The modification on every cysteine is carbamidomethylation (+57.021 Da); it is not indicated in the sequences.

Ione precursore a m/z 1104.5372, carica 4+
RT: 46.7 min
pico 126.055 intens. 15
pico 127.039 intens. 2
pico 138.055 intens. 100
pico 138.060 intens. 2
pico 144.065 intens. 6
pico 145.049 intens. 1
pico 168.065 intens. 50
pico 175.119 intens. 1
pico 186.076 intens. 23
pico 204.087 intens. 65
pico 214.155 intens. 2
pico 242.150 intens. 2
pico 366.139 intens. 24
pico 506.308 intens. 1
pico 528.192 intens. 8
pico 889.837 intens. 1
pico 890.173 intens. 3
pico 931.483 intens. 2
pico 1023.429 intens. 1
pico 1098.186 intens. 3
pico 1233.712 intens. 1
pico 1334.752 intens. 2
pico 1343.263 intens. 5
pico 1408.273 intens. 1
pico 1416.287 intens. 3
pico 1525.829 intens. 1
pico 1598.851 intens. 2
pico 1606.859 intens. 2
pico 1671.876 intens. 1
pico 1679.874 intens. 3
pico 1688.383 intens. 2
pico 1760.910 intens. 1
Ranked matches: unknown

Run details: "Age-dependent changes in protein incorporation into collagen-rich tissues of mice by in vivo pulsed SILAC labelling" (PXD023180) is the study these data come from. Derived from Mus musculus. Recorded for this sample: treatment: pulsed SILAC heavy lysine diet. Peptides were generated by digestion with trypsin. Fragmentation | HCD.